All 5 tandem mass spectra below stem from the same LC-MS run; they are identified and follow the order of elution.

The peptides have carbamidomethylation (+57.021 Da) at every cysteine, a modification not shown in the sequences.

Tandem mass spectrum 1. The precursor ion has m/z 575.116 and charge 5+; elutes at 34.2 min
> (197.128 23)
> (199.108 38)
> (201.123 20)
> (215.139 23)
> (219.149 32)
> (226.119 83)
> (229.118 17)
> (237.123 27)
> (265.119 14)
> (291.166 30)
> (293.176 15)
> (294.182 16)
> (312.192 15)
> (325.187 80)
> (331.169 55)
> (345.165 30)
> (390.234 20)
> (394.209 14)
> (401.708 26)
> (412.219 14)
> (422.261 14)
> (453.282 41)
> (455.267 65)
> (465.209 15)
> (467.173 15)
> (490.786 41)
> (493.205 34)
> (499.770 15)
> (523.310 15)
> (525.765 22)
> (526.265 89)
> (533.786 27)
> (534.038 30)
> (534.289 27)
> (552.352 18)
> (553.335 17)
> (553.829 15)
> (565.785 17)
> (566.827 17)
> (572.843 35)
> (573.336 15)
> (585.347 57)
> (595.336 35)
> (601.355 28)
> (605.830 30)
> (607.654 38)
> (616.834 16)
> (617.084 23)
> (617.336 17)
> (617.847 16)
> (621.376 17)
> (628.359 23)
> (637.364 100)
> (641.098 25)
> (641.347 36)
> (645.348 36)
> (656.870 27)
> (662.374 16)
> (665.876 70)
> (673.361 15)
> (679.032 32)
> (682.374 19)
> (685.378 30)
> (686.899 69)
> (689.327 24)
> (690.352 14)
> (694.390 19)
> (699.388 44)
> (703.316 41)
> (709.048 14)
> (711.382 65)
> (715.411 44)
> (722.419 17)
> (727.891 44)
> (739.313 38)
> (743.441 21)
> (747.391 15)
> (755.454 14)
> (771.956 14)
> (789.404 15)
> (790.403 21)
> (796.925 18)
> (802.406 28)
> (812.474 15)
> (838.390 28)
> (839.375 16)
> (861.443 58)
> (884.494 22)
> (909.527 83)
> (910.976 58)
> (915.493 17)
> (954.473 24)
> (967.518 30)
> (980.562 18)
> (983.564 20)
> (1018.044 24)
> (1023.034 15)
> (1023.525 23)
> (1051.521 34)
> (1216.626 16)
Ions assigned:
* 467.173 = y3 +CCK
* 838.390 = y7
* 747.391 = y13^2
* 796.925 = y14^2 +V
* 861.443 = y15^2 +E
* 910.976 = y16^2 +V
* 607.654 = y16^3
* 967.518 = y17^2 +L
* 645.348 = y17^3
* 1018.044 = y18^2 +T
* 679.032 = y18^3
* 711.382 = y19^3 +P
* 453.282 = b4
* 552.352 = b5 +V
* 621.376 = b6-H2O
* 722.419 = b7-H2O
Call: KVPQVSTPTLVEVSRNLGKVGSKCCK
Estimated confidence: firm, 99%

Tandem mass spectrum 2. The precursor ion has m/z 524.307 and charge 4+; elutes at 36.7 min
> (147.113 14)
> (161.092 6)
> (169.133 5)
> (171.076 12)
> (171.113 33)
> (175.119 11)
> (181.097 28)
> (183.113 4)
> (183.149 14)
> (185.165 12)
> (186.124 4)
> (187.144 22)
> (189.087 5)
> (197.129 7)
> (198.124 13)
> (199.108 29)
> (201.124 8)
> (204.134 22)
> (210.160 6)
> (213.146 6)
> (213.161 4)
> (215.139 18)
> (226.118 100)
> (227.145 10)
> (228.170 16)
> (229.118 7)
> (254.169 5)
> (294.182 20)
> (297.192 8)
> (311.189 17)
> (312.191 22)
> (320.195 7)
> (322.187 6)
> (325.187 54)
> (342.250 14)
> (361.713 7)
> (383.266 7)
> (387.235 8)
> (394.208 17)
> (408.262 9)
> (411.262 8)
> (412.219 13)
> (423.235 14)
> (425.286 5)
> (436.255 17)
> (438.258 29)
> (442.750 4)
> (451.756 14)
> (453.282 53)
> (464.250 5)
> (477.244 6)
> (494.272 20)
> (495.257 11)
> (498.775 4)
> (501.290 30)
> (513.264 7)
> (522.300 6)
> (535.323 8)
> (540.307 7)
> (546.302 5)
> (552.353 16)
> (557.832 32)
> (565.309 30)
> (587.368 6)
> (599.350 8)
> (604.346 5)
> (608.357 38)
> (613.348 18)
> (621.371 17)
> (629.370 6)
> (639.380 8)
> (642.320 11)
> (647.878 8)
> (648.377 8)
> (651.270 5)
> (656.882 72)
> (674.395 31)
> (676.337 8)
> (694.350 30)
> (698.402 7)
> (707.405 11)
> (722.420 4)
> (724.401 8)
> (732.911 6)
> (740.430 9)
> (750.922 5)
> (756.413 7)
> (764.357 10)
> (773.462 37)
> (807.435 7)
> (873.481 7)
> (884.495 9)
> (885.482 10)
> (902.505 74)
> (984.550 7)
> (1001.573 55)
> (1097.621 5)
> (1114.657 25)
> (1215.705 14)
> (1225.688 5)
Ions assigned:
* 147.113 = y1 +K
* 204.134 = y2 +G
* 587.368 = y5 +RNL
* 294.182 = y5^2
* 674.395 = y6 +S
* 773.462 = y7 +V
* 387.235 = y7^2
* 902.505 = y8 +E
* 451.756 = y8^2
* 1001.573 = y9 +V
* 501.290 = y9^2
* 1114.657 = y10 +L
* 557.832 = y10^2
* 1215.705 = y11 +T
* 608.357 = y11^2
* 656.882 = y12^2 +P
* 438.258 = y12^3
* 707.405 = y13^2 +T
* 750.922 = y14^2 +S
* 171.113 = b1 +(ac)-K
* 186.124 = y2-H2O
* 884.495 = y8-H2O
* 885.482 = y8-NH3
* 442.750 = y8-H2O^2
* 984.550 = y9-NH3
* 1097.621 = y10-NH3
* 599.350 = y11-H2O^2
* 647.878 = y12-H2O^2
* 698.402 = y13-H2O^2
* 161.092 = int(ST-CO)
* 169.133 = int(VP-CO)
* 171.076 = int(ST-H2O)
* 181.097 = int(TP-H2O)
* 185.165 = int(LV-CO)
* 187.144 = int(TL-CO)
* 189.087 = int(ST)
* 197.129 = int(VP)
* 198.124 = int(PQ-CO)
* 199.108 = int(TP)
* 201.124 = int(VE-CO)
* 213.161 = int(LV)
* 215.139 = int(TL)
* 226.118 = int(PQ)
* 229.118 = int(VE)
* 312.191 = int(PTL)
* 325.187 = int(VPQ)
* 411.262 = int(PTLV)
* 412.219 = int(PQVS)
* 513.264 = int(PQVST)
* 648.377 = y12-H2O^2 isotope
Call: (ac)-KVPQVSTPTLVEVSRNLGK
Estimated confidence: good, 90%

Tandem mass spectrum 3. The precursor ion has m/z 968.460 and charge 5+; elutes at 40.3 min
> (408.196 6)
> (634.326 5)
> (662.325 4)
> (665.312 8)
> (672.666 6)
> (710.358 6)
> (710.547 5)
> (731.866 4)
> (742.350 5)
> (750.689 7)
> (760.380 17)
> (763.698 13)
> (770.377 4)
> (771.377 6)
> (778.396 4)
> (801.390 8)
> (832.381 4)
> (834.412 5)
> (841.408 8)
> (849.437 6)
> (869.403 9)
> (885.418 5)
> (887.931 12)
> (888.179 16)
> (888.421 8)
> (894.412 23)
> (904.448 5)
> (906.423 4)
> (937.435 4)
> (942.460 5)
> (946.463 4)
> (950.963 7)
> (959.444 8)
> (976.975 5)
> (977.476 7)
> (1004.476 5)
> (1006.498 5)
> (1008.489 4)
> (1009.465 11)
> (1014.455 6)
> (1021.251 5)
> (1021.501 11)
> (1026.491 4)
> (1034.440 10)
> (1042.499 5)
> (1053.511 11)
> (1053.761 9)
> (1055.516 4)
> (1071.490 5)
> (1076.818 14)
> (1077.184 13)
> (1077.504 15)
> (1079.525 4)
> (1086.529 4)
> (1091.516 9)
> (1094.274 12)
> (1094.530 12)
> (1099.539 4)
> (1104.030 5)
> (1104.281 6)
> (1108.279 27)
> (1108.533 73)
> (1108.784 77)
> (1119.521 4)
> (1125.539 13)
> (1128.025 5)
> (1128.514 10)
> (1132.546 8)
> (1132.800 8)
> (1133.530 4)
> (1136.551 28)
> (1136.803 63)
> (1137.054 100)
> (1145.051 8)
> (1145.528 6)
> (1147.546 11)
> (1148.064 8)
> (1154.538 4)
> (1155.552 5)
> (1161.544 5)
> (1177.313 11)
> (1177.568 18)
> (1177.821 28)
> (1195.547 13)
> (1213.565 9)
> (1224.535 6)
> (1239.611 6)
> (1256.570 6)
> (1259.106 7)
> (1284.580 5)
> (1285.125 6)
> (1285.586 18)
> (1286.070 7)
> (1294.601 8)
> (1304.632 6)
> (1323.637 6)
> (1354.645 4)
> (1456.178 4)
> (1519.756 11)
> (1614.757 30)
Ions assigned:
* 665.312 = y5
* 778.396 = y6 +L
* 849.437 = y7 +A
* 1009.465 = y8 +C
* 1195.547 = y9 +W
* 1323.637 = y10 +K
* 662.325 = y10^2
* 1519.756 = y12 +PV
* 760.380 = y12^2
* 904.448 = y14^2 +CK
* 1026.491 = y16^2 +DE
* 1125.539 = y18^2 +PT
* 750.689 = y18^3
* 408.196 = b3 +MYL
* 1304.632 = b11
* 1259.106 = b21^2
* 1294.601 = b22^2 +A
* 1006.498 = b17-H2O^2
* 1137.054 = b19-H2O^2
Call: MYLGYEYVTAIRNLREGTCPEAPTDECKPVKWCALSHHER via the M+1 peak
Estimated confidence: good, 85%

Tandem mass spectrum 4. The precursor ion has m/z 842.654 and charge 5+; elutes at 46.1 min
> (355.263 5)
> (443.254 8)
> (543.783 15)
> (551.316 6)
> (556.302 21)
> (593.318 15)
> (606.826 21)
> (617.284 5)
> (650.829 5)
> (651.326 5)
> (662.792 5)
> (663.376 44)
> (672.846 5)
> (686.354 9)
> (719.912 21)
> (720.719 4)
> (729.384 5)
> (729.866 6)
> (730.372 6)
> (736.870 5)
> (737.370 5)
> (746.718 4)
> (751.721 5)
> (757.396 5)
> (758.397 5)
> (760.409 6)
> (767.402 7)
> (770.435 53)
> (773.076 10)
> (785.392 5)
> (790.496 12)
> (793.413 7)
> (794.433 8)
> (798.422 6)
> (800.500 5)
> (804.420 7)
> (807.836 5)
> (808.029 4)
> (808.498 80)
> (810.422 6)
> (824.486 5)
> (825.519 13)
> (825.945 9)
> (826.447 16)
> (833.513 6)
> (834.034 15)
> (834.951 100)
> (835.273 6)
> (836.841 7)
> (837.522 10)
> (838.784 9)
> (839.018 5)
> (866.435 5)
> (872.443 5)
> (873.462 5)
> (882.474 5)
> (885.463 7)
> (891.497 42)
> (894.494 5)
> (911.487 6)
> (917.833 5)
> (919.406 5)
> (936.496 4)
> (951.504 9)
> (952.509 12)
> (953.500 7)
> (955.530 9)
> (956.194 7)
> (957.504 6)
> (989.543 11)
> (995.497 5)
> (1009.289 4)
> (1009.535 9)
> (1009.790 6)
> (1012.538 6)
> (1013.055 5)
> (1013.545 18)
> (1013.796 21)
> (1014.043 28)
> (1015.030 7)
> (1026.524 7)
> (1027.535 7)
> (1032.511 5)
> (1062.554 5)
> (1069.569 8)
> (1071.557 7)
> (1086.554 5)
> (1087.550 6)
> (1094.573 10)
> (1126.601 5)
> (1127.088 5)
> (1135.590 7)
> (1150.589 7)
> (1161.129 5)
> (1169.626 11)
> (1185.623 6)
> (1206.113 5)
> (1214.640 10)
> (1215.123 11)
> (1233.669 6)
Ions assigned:
* 443.254 = y8^2
* 556.302 = y10^2 +PE
* 606.826 = y11^2 +T
* 663.376 = y12^2 +L
* 719.912 = y13^2 +L
* 770.435 = y14^2 +T
* 834.951 = y15^2 +E
* 891.497 = y16^2 +I
* 955.530 = y17^2 +Q
* 1012.538 = y18^2 +N
* 1069.569 = y19^2 +N
* 1169.626 = y21^2 +SL
* 1233.669 = y22^2 +K
* 917.833 = y25^3 +ATL
* 956.194 = y26^3 +D
* 1086.554 = y29^3 +YEV
* 952.509 = b9
* 729.866 = b13^2
* 872.443 = b16^2 +ATL
* 936.496 = b17^2 +K
* 729.384 = b20^3 +SLN
* 1150.589 = b21^2 +N
* 767.402 = b21^3
* 1214.640 = b22^2 +Q
* 1094.573 = y10-NH3
* 825.945 = y15-H2O^2
* 826.447 = y15-NH3^2
* 882.474 = y16-H2O^2
* 1161.129 = y21-NH3^2
* 1027.535 = b19-H2O^2
* 1206.113 = b22-NH3^2
* 730.372 = b13^2 isotope
Call: SAPSLRPKDYEVDATLKSLNNQIETLLTPEGSRKNPAR
Estimated confidence: good, 90%

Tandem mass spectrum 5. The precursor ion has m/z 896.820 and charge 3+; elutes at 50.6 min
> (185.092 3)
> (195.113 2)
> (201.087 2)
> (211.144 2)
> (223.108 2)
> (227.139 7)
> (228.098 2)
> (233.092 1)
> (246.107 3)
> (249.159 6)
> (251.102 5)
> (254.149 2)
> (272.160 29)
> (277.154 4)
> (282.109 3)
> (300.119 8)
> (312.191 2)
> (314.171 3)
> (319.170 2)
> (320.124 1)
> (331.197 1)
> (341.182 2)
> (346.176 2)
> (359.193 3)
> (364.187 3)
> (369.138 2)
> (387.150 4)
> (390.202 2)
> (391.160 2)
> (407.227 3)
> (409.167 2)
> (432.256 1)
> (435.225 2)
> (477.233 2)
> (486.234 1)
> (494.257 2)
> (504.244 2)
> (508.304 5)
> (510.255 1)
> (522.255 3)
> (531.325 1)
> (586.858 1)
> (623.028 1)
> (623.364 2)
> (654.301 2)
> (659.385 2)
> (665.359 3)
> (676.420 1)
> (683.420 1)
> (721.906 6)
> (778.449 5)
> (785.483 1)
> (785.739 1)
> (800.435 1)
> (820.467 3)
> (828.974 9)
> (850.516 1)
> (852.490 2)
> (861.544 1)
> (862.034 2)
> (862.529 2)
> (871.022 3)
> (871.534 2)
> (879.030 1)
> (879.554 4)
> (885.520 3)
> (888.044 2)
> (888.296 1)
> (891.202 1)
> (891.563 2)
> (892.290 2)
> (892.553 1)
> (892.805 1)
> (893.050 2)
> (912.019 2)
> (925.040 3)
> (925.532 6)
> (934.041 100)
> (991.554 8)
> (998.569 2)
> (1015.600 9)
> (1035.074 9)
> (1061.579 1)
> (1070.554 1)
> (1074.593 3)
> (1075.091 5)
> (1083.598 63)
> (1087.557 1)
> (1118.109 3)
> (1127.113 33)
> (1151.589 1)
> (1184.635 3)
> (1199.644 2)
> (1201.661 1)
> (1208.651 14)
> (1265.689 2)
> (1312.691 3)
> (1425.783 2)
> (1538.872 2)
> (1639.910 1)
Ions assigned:
* 319.170 = y3 +GSR
* 432.256 = y4 +L
* 531.325 = y5 +V
* 659.385 = y7 +GA
* 1015.600 = y10 +TVR
* 508.304 = y10^2
* 1201.661 = y12 +AD
* 665.359 = y13^2 +Q
* 721.906 = y14^2 +L
* 778.449 = y15^2 +L
* 828.974 = y16^2 +T
* 885.520 = y17^2 +L
* 934.041 = y18^2 +P
* 991.554 = y19^2 +D
* 1035.074 = y20^2 +S
* 1083.598 = y21^2 +P
* 1127.113 = y22^2 +S
* 1208.651 = y23^2 +Y
* 272.160 = b3 +SAL
* 435.225 = b4 +Y
* 522.255 = b5 +S
* 998.569 = y10-NH3
* 1184.635 = y12-NH3
* 1312.691 = y13-NH3
* 1425.783 = y14-NH3
* 1538.872 = y15-NH3
* 1639.910 = y16-NH3
* 820.467 = y16-NH3^2
* 925.040 = y18-H2O^2
* 925.532 = y18-NH3^2
* 1074.593 = y21-H2O^2
* 1075.091 = y21-NH3^2
* 1118.109 = y22-H2O^2
* 1199.644 = y23-H2O^2
* 254.149 = b3-H2O
* 504.244 = b5-H2O
* 1070.554 = b21-NH3^2
* 407.227 = a4
* 185.092 = int(SP)
* 211.144 = int(PL)
* 223.108 = int(YS-CO)
* 233.092 = int(YS-H2O)
* 249.159 = int(LY-CO)
* 251.102 = int(YS)
* 277.154 = int(LY)
* 282.109 = int(PSD-H2O)
* 300.119 = int(PSD)
* 312.191 = int(PLT)
* 346.176 = int(LYS-H2O)
* 364.187 = int(LYS)
* 387.150 = int(SPSD)
* 510.255 = int(PSDPL)
Call: SALYSPSDPLTLLQADTVRGAVLGSR via the M+1 peak
Estimated confidence: good, 90%

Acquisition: Sample: Homo sapiens. Recorded for this sample: strain: primary adipose-derived stem cells; medium: StemPro E8 serum- and albumin-free medium; time: 24 h preconditioning; method: nanoUPLC C18 reversed phase, Q Exactive Plus, positive mode, label-free. Enzyme: trypsin. Acquired with HCD fragmentation.